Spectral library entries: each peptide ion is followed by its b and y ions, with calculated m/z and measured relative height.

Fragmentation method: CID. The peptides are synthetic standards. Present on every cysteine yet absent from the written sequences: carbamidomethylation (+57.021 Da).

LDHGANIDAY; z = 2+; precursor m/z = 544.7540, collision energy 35
(182.081, 0.42)[y1] (229.118, 0.02)[b2] (253.118, 0.24)[y2] (304.643, 0.02)[b6^2]
(366.177, 0.02)[b3] (368.145, 0.11)[y3] (418.698, 0.13)[b8^2] (423.199, 0.05)[b4]
(430.698, 0.10)[y8^2] (454.217, 0.82)[b9^2] (481.229, 0.04)[y4] (488.212, 0.19)[y9^2]
(494.236, 0.06)[b5] (595.272, 0.03)[y5] (608.279, 0.11)[b6] (721.363, 0.42)[b7]
(723.331, 0.02)[y7] (836.390, 0.46)[b8] (860.390, 0.01)[y8] (907.427, 1.00)[b9]

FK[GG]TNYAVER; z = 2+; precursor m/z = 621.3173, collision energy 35
(304.162, 0.09)[y2] (376.190, 0.01)[y6^2] (390.214, 0.32)[b2] (403.230, 0.08)[y3]
(420.206, 0.01)[b6^2] (469.740, 0.03)[b7^2] (474.267, 0.17)[y4] (491.261, 0.09)[b3]
(534.261, 0.01)[b8^2] (547.783, 0.18)[y8^2] (605.304, 0.07)[b4] (637.330, 0.10)[y5]
(751.373, 0.22)[y6] (768.367, 0.07)[b5] (839.405, 0.05)[b6] (852.421, 1.00)[y7]
(938.473, 0.06)[b7] (1067.516, 0.07)[b8] (1094.559, 0.03)[y8]

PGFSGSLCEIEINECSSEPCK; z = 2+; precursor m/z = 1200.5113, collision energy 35
(389.182, 0.01)[b4] (404.196, 0.37)[y3] (446.203, 0.01)[b5] (533.239, 0.05)[y4]
(612.255, 0.02)[y10^2] (620.271, 0.10)[y5] (646.320, 0.05)[b7] (676.776, 0.01)[y11^2]
(707.303, 0.15)[y6] (733.319, 0.01)[y12^2] (797.840, 0.03)[y13^2] (806.350, 0.08)[b8]
(867.333, 0.27)[y7] (877.855, 0.03)[y14^2] (934.396, 0.02)[y15^2] (935.393, 0.26)[b9]
(977.913, 0.11)[y16^2] (996.376, 0.34)[y8] (1006.424, 0.02)[y17^2] (1048.477, 0.39)[b10]
(1049.940, 0.26)[y18^2] (1110.419, 1.00)[y9] (1123.474, 0.06)[y19^2] (1151.985, 0.08)[y20^2]
(1177.519, 0.43)[b11] (1223.503, 0.45)[y10] (1290.604, 0.30)[b12] (1352.546, 1.00)[y11]
(1404.646, 0.09)[b13] (1465.630, 0.37)[y12] (1533.689, 0.13)[b14] (1594.672, 0.23)[y13]
(1693.720, 0.05)[b15] (1754.703, 0.31)[y14] (1780.752, 0.05)[b16] (1867.787, 0.13)[y15]
(1954.819, 0.02)[y16] (1996.826, 0.29)[b18]

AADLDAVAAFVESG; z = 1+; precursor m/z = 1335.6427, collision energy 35
(486.219, 0.03)[b5] (557.257, 0.04)[b6] (656.325, 0.12)[b7] (680.325, 0.06)[y7]
(727.362, 0.18)[b8] (779.393, 0.02)[y8] (798.399, 0.38)[b9] (850.430, 0.02)[y9]
(945.468, 1.00)[b10] (1044.536, 0.98)[b11] (1173.579, 0.67)[b12] (1260.611, 0.87)[b13]

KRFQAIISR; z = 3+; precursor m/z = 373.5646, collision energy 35
(143.105, 0.07)[b2^2] (175.119, 0.70)[y1] (188.121, 0.20)[y3^2] (216.640, 0.10)[b3^2]
(244.663, 0.53)[y4^2] (262.151, 0.97)[y2] (280.669, 0.07)[b4^2] (285.203, 0.13)[b2]
(316.187, 0.30)[b5^2] (344.211, 0.03)[y6^2] (375.235, 0.40)[y3] (417.745, 0.10)[y7^2]
(429.271, 0.10)[b7^2] (432.272, 0.07)[b3] (488.319, 1.00)[y4] (495.796, 0.57)[y8^2]
(559.356, 0.40)[y5] (560.330, 0.27)[b4] (631.367, 0.13)[b5]

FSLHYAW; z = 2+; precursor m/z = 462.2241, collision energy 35
(205.097, 0.46)[y1] (235.108, 0.12)[b2] (243.129, 0.01)[b4^2] (276.134, 0.07)[y2]
(288.632, 0.02)[y4^2] (345.174, 0.03)[y5^2] (348.192, 0.03)[b3] (360.179, 0.04)[b6^2]
(388.690, 0.07)[y6^2] (439.198, 0.45)[y3] (485.251, 0.10)[b4] (576.257, 0.03)[y4]
(648.314, 0.07)[b5] (689.341, 0.20)[y5] (719.351, 1.00)[b6] (776.373, 0.12)[y6]

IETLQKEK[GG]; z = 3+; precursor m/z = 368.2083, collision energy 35
(243.134, 0.18)[b2] (259.650, 0.01)[y3^2] (261.156, 0.03)[y1] (323.680, 0.02)[y4^2]
(357.213, 0.02)[b6^2] (380.222, 0.04)[y5^2] (390.198, 0.01)[y2] (421.735, 0.03)[b7^2]
(430.745, 0.41)[y6^2] (457.266, 0.03)[b4] (495.267, 1.00)[y7^2] (518.293, 0.06)[y3]
(585.324, 0.01)[b5] (646.352, 0.12)[y4]

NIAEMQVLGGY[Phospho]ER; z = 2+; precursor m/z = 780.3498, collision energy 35
(228.134, 0.04)[b2] (299.171, 0.05)[b3] (304.162, 0.07)[y2] (428.214, 0.07)[b4]
(501.226, 0.02)[y8^2] (547.191, 0.13)[y3] (559.254, 0.13)[b5] (566.746, 0.05)[y9^2]
(604.213, 0.34)[y4] (631.268, 0.08)[y10^2] (661.234, 1.00)[y5] (666.786, 0.15)[y11^2]
(687.313, 0.23)[b6] (723.328, 0.15)[y12^2] (774.318, 0.30)[y6] (786.381, 0.05)[b7]
(873.387, 0.25)[y7] (899.466, 0.48)[b8] (956.487, 0.13)[b9] (1001.445, 0.08)[y8]
(1013.508, 0.11)[b10] (1132.486, 0.17)[y9] (1256.538, 0.08)[b11] (1261.528, 0.07)[y10]
(1332.565, 0.16)[y11] (1385.581, 0.05)[b12]

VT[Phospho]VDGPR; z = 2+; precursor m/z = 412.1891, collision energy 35
(175.119, 0.08)[y1] (272.172, 0.07)[y2] (281.090, 0.35)[b2] (329.193, 0.55)[y3]
(380.158, 0.55)[b3] (444.220, 0.63)[y4] (495.185, 0.27)[b4] (543.289, 1.00)[y5]
(552.207, 0.11)[b5] (649.259, 0.07)[b6] (724.303, 0.18)[y6]